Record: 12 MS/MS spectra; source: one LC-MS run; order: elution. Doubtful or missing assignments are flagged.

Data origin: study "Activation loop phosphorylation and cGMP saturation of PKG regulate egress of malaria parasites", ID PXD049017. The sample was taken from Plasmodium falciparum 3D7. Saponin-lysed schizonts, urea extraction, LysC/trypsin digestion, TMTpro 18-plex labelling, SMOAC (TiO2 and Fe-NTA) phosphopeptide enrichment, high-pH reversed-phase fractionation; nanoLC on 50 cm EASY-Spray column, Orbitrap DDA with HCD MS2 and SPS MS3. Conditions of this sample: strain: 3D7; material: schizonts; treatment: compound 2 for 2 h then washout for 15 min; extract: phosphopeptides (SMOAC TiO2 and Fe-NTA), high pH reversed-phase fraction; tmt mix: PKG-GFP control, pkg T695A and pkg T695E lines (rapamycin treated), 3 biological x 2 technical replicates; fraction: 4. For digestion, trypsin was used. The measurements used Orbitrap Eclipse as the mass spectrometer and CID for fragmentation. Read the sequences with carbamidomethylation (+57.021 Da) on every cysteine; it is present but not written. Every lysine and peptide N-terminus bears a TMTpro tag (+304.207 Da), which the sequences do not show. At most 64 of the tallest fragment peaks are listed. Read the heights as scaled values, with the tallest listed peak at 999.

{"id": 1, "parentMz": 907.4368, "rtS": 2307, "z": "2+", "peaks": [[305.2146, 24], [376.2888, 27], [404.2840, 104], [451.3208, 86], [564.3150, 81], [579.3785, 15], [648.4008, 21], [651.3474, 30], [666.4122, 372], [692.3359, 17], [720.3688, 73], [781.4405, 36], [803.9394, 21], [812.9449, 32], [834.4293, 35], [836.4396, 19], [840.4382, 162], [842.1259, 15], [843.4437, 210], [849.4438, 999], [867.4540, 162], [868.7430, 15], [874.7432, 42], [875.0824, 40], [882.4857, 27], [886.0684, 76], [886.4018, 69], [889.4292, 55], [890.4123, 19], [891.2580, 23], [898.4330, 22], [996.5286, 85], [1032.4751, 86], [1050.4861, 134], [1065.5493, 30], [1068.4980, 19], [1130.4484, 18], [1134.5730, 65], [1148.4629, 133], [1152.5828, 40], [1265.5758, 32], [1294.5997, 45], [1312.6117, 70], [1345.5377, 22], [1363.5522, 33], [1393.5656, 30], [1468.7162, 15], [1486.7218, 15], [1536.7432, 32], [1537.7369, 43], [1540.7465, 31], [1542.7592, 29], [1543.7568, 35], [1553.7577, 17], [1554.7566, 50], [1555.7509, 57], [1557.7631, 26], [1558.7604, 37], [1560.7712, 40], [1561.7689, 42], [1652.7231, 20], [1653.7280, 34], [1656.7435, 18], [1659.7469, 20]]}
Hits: {"VCSS[+79.9663]NTDSQK": "98%"}
Fragment annotation: y3 666.4122 | b7-H3PO4 1050.4861 | b7 1148.4629 | b1 404.2840 | y1 451.3208 | y6 996.5286 | b2 564.3150 | b4-H3PO4 720.3688 | y9-H3PO4 1312.6117 | y8-H3PO4 1152.5828 | y4 781.4405 | b9 1363.5522 | b9-H3PO4 1265.5758 | y7-H3PO4 1065.5493 | b3 651.3474 | y9-NH3 1393.5656 | y5 882.4857 | a1 376.2888 | intact tag 305.2146 | b9-H2O 1345.5377 | prec-H2O++ 898.4330 | y3-H2O 648.4008 | b7-H2O 1130.4484 | y2 579.3785

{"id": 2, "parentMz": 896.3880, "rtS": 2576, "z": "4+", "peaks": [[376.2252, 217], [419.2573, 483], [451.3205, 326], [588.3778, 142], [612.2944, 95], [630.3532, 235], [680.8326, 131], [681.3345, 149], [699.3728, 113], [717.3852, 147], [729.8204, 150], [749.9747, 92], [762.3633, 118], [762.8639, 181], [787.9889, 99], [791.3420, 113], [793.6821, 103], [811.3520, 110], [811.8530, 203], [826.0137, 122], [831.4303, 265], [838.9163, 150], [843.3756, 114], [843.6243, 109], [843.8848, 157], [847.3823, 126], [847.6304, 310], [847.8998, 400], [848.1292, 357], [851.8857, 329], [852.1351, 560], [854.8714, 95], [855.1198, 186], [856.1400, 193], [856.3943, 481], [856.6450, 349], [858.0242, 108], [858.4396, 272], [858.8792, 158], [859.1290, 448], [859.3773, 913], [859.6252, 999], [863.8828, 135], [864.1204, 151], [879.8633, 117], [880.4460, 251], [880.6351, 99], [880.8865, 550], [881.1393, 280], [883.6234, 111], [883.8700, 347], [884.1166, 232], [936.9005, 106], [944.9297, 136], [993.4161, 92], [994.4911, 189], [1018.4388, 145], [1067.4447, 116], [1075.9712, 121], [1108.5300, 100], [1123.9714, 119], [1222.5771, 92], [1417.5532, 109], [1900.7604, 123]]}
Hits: {"NPNSYNNNNNM[+15.9949]NSYYSHNS[+79.9663]SDYHK": "40%", "NPNSYNNNNNM[+15.9949]NSYYSHNSS[+79.9663]DYHK": "35%", "NPNSYNNNNNM[+15.9949]NSYYS[+79.9663]HNSSDYHK": "25%"}
The fragments leave the site open.
Fragment annotation, taking the likeliest candidate: b1 419.2573 | y11-H2O++ 883.8700 | y1 451.3205 | b5 880.4460 | b3 630.3532 | y3++ 376.2252 | y10++ isotope 811.8530 | b6 994.4911 | y10-H3PO4++ isotope 762.8639 | y9++ 729.8204 | y9-H3PO4++ isotope 681.3345 | b4 717.3852 | y2 588.3778 | y9-H3PO4++ 680.8326 | y10-H3PO4++ 762.3633 | b4-H2O 699.3728 | y10++ 811.3520 | b7 1108.5300 | b8 1222.5771 | y13++ 993.4161

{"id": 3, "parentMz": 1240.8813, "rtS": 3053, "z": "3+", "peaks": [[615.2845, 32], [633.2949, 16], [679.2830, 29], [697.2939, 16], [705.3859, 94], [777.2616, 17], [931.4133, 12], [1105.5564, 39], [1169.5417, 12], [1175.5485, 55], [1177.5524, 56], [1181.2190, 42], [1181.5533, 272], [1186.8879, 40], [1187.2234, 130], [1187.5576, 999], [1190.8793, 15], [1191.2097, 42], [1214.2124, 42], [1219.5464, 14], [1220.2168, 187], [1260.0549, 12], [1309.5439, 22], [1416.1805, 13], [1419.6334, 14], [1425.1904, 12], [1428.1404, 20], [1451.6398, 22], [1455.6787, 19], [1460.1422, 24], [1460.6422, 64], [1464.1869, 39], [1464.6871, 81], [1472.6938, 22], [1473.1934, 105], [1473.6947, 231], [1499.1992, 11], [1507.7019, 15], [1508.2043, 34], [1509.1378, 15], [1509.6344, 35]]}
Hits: {"REDNNTAPYNSGVNLSSSSNFRNDSSS[+79.9663]NM[+15.9949]R": "20%", "REDNNTAPYNSGVNLSSSSNFRNDS[+79.9663]SSNM[+15.9949]R": "15%", "REDNNTAPYNSGVNLSSSSNFRNDSS[+79.9663]SNM[+15.9949]R": "15%"}
The fragments leave the site open.
Fragment annotation, taking the likeliest candidate: b3 705.3859 | b24-NH3++ isotope 1464.6871 | b7 1105.5564 | b24-NH3++ 1464.1869 | b25-NH3++ isotope 1508.2043 | y6-H3PO4 679.2830 | b24++ 1472.6938 | y6 777.2616 | b25-NH3++ 1507.7019 | prec-CH4SO+++ 1219.5464

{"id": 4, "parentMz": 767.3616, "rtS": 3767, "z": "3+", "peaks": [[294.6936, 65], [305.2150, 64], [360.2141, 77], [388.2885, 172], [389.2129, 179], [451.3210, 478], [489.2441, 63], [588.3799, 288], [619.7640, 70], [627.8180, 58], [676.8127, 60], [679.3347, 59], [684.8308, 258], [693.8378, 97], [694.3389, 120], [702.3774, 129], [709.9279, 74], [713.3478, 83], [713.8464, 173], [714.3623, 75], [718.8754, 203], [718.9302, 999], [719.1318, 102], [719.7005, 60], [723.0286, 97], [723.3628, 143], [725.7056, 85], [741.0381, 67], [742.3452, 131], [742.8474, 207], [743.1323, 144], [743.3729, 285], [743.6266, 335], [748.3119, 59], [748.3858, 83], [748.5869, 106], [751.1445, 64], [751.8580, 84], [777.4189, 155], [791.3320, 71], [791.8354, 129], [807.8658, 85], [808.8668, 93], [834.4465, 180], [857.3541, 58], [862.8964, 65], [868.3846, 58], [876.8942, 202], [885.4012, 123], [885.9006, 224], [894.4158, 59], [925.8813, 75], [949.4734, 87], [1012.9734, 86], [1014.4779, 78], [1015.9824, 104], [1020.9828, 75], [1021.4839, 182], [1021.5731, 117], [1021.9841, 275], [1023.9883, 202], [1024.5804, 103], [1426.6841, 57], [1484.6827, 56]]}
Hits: {"NRSDS[+79.9663]MYLDDMHK": "99%"}
Fragment annotation: y1 451.3210 | y2 588.3799 | b9-H3PO4++ 684.8308 | b10-H3PO4++ isotope 742.8474 | y4 834.4465 | b4++ 389.2129 | b4 777.4189 | b10-H3PO4++ 742.3452 | b10++ isotope 791.8354 | y5 949.4734 | b11-H3PO4++ 807.8658 | y9-H3PO4++ 713.3478 | y3++ 360.2141 | b10++ 791.3320 | b7++ 619.7640 | y2++ 294.6936 | intact tag 305.2150 | b6-H3PO4++ 489.2441

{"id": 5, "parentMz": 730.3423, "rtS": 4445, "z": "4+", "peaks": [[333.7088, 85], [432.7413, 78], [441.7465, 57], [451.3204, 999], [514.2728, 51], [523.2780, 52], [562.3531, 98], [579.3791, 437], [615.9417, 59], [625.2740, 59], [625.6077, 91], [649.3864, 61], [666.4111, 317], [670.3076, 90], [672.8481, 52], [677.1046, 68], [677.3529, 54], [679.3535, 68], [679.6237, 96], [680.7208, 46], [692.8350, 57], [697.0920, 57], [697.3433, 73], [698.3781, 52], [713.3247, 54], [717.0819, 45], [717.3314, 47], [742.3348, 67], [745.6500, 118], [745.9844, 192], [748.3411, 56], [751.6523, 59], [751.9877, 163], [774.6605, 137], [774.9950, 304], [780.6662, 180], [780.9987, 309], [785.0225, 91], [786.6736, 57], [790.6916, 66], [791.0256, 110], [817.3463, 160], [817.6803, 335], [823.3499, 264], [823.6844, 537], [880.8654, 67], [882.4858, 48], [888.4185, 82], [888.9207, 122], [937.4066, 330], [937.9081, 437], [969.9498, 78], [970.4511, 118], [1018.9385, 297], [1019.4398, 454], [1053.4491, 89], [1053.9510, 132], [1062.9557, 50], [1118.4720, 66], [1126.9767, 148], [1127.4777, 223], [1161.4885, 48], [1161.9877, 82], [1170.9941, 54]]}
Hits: {"HLEDLERS[+79.9663]NS[+79.9663]DIYSESQK": "90%"}
Fragment annotation: y1 451.3204 | b13++ isotope 1019.4398 | y2 579.3791 | b12++ isotope 937.9081 | b12++ 937.4066 | y3 666.4111 | b16+++ isotope 780.9987 | b13++ 1018.9385 | b10++ 823.3499 | b15++ isotope 1127.4777 | y15+++ isotope 745.9844 | b16+++ 780.6662 | b15++ 1126.9767 | b14-NH3++ 1053.9510 | b12-H3PO4++ isotope 888.9207 | b13-H3PO4++ isotope 970.4511 | y15+++ 745.6500 | y2-NH3 562.3531 | b13+++ 679.6237 | b12+++ isotope 625.6077 | b14-H2O++ 1053.4491 | y3++ 333.7088 | b16-NH3++ 1161.9877 | b12-H3PO4++ 888.4185 | b13-H3PO4++ 969.9498 | y5-H2O++ 432.7413 | b11++ 880.8654 | b15-NH3++ 1118.4720 | y3-NH3 649.3864 | b12+++ 625.2740 | b15+++ 751.6523 | y5++ 441.7465 | y6++ 523.2780 | y6-H2O++ 514.2728 | y5 882.4858 | b16-H2O++ 1161.4885

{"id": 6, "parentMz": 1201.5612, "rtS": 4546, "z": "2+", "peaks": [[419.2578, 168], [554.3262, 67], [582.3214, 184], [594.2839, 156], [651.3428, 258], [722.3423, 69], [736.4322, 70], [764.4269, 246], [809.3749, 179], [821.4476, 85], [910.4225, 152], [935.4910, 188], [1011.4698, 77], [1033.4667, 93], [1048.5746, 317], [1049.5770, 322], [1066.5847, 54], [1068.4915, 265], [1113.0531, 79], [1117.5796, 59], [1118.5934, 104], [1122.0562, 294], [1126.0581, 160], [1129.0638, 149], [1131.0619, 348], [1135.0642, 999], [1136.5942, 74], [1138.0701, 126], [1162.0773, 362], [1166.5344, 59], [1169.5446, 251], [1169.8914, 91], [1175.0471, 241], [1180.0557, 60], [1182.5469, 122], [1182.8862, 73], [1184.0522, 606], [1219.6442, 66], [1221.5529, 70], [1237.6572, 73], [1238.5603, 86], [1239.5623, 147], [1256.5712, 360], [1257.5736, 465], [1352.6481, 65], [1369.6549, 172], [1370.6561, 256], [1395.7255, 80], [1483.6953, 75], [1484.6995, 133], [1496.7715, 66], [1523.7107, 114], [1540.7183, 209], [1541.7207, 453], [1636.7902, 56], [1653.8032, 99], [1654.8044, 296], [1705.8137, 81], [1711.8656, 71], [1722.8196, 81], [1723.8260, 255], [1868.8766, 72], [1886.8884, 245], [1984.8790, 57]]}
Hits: {"NYS[+79.9663]LGNLSTGTTSQGSTSSR": "99%"}
Fragment annotation: y13 isotope 1257.5736 | y13 1256.5712 | b7-H3PO4 isotope 1049.5770 | b7-H3PO4 1048.5746 | y11 1068.4915 | b3-H3PO4 651.3428 | y14 isotope 1370.6561 | y12 1169.5446 | b4-H3PO4 764.4269 | y16 1540.7183 | b6-H3PO4 935.4910 | b2 582.3214 | y8 809.3749 | y14 1369.6549 | b1 419.2578 | y6 594.2839 | y9 910.4225 | y15 isotope 1484.6995 | y17 1653.8032 | b6 1033.4667 | y13-H2O 1238.5603 | b5-H3PO4 821.4476 | y18-H3PO4 1722.8196 | y10 1011.4698 | y15 1483.6953 | y7 722.3423 | a2 554.3262 | y17-NH3 1636.7902

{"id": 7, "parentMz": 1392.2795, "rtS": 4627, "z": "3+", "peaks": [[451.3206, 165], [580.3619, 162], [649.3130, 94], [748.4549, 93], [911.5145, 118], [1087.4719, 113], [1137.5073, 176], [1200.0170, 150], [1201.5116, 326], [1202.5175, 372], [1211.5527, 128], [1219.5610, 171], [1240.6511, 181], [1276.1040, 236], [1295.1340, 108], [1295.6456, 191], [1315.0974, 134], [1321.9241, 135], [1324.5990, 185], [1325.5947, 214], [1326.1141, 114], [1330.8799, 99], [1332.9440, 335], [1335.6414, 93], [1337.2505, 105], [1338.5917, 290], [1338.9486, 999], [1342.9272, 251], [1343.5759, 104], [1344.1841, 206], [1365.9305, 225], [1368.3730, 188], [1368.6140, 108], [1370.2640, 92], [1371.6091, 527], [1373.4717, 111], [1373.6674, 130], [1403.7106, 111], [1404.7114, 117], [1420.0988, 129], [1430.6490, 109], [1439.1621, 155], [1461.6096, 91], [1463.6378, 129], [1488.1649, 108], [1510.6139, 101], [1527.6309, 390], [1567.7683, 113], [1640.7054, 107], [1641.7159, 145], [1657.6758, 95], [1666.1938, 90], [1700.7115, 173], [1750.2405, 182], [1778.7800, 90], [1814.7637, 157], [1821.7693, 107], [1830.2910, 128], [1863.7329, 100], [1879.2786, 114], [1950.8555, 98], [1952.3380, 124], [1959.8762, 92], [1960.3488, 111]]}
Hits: {"DNENM[+15.9949]YNPNDIHNNNYNNYYTNNYS[+79.9663]VEK": "90%"}
Fragment annotation: b10 1527.6309 | b7 isotope 1202.5175 | b7 1201.5116 | y18++ 1324.5990 | y8-H3PO4 1240.6511 | b7-CH4SO 1137.5073 | y7-H2O 1219.5610 | y1 451.3206 | y2 580.3619 | b11 isotope 1641.7159 | b10-CH4SO 1463.6378 | y5-H3PO4 911.5145 | y9-H3PO4 isotope 1404.7114 | b6 1087.4719 | y9-H3PO4 1403.7106 | b11 1640.7054 | b10-NH3 1510.6139 | y4-H3PO4 748.4549 | y11 1778.7800

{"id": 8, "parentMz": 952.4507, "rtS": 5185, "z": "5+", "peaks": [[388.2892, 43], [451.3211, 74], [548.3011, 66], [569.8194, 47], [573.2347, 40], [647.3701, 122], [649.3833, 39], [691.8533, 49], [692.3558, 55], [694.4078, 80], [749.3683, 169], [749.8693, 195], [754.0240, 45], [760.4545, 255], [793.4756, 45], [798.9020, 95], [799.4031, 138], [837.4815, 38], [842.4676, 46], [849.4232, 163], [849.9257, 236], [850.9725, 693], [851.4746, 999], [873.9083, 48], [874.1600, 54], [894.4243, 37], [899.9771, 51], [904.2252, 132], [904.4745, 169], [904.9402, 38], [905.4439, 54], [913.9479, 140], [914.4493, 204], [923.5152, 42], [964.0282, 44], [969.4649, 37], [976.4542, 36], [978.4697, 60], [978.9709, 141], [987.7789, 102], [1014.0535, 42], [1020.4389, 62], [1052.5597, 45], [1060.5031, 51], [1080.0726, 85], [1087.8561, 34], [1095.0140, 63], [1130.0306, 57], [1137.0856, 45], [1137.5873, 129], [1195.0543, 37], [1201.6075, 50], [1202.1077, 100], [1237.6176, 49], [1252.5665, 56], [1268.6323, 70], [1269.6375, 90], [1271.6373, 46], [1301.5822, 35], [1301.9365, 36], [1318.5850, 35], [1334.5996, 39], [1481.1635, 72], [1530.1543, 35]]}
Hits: {"QDVLYETDKPQTMDEAS[+79.9663]YEETVDEDAHHVNEK": "90%", "QDVLYETDKPQTMDEASY[+79.9663]EETVDEDAHHVNEK": "5%"}
The fragments leave the site open.
Fragment annotation, taking the likeliest candidate: b9++ isotope 851.4746 | b9++ 850.9725 | b4 760.4545 | y12++ isotope 849.9257 | y13++ isotope 914.4493 | y10++ isotope 749.8693 | y10++ 749.3683 | y12++ 849.4232 | y13++ 913.9479 | y11++ isotope 799.4031 | b3 647.3701 | b15++ isotope 1202.1077 | y11++ 798.9020 | b8 isotope 1269.6375 | y3 694.4078 | y1 451.3211 | b8 1268.6323 | b2 548.3011 | y14++ 978.4697 | y17-H3PO4++ 1130.0306 | y9++ isotope 692.3558 | y13-H2O++ isotope 905.4439 | b15++ 1201.6075 | y9++ 691.8533 | y7++ 569.8194 | b17-H3PO4++ 1271.6373 | b9-NH3++ 842.4676 | b6 1052.5597 | b14++ 1137.0856 | y4 793.4756 | b5 923.5152 | b12++ 1014.0535 | int. PQTMD 573.2347 | int. TDK 649.3833 | y13-H2O++ 904.9402 | y14-H2O++ 969.4649

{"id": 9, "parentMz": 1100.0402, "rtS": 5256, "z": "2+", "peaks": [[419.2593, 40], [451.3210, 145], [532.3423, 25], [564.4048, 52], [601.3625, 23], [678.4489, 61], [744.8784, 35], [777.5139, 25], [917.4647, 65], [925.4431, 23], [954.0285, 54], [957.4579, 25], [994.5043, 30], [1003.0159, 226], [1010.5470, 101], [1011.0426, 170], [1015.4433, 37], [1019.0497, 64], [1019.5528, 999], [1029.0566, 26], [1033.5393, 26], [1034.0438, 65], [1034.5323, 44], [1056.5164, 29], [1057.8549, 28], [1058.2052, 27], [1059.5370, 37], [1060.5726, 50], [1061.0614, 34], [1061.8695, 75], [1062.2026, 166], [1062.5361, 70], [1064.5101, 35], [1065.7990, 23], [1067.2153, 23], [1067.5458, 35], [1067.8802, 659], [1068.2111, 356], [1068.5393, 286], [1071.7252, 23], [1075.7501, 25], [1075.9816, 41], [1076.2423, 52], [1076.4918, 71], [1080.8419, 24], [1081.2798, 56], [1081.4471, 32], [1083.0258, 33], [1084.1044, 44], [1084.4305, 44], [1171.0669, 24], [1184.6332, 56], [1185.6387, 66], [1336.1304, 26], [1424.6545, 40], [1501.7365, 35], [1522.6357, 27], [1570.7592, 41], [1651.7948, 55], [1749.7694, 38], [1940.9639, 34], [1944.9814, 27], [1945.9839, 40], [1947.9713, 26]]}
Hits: {"NIS[+79.9663]NSDM[+15.9949]EMVNLK": "75%", "NIS[+79.9663]NSDMEM[+15.9949]VNLK": "10%", "NISNS[+79.9663]DMEM[+15.9949]VNLK": "5%"}
The fragments leave the site open.
Fragment annotation, taking the likeliest candidate: y1 451.3210 | y7 isotope 1185.6387 | b6-H3PO4 917.4647 | y3 678.4489 | y7 1184.6332 | y2 564.4048 | b1 419.2593 | b6 1015.4433 | b7-H3PO4 1064.5101 | b2 532.3423 | y4 777.5139 | b3-H3PO4 601.3625

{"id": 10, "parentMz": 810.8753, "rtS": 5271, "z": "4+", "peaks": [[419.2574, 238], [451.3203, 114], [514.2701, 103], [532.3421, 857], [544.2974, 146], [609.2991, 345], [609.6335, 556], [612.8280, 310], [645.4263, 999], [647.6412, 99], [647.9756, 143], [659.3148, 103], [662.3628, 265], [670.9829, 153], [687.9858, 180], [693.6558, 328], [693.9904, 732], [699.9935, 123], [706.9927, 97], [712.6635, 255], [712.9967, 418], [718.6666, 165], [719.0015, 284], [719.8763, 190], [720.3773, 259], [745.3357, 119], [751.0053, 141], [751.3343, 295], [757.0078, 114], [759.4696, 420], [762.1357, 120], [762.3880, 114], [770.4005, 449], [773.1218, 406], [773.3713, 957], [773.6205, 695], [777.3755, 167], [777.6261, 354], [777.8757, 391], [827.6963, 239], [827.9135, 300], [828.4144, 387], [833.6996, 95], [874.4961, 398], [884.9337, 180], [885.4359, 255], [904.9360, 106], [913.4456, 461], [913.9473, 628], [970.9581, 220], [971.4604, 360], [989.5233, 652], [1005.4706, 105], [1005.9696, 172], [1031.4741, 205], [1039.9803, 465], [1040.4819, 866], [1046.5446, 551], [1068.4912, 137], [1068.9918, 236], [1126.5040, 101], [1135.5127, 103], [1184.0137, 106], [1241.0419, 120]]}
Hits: {"NILNDDGSS[+79.9663]DGNDTDVHSMFDRK": "80%", "NILNDDGS[+79.9663]SDGNDTDVHSMFDRK": "20%"}
The fragments leave the site open.
Fragment annotation, taking the likeliest candidate: b3 645.4263 | b2 532.3421 | b6 989.5233 | y13++ isotope 913.9473 | y13+++ isotope 609.6335 | b7 1046.5446 | y13++ 913.4456 | y10++ 770.4005 | b4 759.4696 | b5 874.4961 | y11++ isotope 828.4144 | y14++ isotope 971.4604 | y13+++ 609.2991 | y7++ 612.8280 | y11++ 827.9135 | y8++ 662.3628 | y9++ isotope 720.3773 | y12++ isotope 885.4359 | b1 419.2574 | y14++ 970.9581 | y9++ 719.8763 | y12++ 884.9337 | y15-H3PO4++ isotope 1005.9696 | y6++ 544.2974 | y14+++ isotope 647.9756 | y1 451.3203 | y13-NH3++ 904.9360 | y15-H3PO4++ 1005.4706 | y14+++ 647.6412

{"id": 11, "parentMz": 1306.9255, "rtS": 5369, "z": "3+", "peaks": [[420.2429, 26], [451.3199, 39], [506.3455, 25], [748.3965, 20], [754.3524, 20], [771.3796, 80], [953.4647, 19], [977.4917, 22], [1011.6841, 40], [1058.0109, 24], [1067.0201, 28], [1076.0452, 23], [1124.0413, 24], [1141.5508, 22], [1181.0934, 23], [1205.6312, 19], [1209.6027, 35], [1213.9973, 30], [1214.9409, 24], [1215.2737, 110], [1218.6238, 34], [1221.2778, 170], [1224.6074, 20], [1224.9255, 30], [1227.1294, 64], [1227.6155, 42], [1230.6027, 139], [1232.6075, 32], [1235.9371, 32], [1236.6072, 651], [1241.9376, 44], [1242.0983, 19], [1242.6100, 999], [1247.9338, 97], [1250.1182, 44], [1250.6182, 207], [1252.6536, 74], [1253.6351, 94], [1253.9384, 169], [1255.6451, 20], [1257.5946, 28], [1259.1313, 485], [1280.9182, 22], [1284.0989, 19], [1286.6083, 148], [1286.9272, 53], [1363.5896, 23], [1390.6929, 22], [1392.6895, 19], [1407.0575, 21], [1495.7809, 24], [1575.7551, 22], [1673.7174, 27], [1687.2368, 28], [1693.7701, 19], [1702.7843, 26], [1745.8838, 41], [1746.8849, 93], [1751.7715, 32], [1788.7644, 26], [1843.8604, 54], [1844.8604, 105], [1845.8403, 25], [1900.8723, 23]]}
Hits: {"DESNLNYLHS[+79.9663]DDEVFM[+15.9949]DNSS[+79.9663]DQKK": "45%", "DESNLNYLHS[+79.9663]DDEVFM[+15.9949]DNS[+79.9663]SDQKK": "35%", "DESNLNYLHSDDEVFM[+15.9949]DNS[+79.9663]S[+79.9663]DQKK": "10%"}
The fragments leave the site open.
Fragment annotation, taking the likeliest candidate: b8-NH3 1236.6072 | b8 1253.6351 | y3 1011.6841 | y1 451.3199 | b1 420.2429 | y3++ 506.3455 | y12-NH3++ 1058.0109 | y13++ 1124.0413 | b9 1390.6929 | b6 977.4917

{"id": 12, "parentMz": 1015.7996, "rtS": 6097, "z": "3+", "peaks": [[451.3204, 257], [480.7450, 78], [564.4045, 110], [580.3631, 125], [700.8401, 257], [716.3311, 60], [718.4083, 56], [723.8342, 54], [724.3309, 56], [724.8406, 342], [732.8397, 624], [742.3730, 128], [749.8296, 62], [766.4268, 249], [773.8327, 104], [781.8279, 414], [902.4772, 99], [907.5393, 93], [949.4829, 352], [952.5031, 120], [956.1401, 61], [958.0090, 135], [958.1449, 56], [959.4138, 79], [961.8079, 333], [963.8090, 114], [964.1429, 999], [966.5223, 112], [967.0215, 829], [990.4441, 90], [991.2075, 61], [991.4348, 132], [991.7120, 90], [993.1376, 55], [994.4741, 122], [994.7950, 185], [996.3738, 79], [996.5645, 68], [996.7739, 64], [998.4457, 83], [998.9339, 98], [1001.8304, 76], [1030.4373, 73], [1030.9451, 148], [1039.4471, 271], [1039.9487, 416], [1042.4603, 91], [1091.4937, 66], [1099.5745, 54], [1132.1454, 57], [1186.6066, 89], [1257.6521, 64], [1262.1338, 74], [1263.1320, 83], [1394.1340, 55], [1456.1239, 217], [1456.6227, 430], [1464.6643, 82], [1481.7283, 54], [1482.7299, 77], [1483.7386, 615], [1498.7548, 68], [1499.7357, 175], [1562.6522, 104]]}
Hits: {"SNS[+79.9663]RNDEM[+15.9949]LDPEASFWGEEK": "50%", "S[+79.9663]NSRNDEM[+15.9949]LDPEASFWGEEK": "40%"}
The fragments leave the site open.
Fragment annotation, taking the likeliest candidate: b10-H3PO4++ 732.8397 | y10 1483.7386 | b10++ 781.8279 | y1 451.3204 | y4 766.4268 | y10++ 742.3730 | y2 580.3631 | y14++ 994.4741 | y5 952.5031 | b10 1562.6522 | y7 1186.6066 | b10-H3PO4 1464.6643 | b6-H3PO4++ 480.7450 | b16-H3PO4++ 1091.4937 | y8 1257.6521 | y6 1099.5745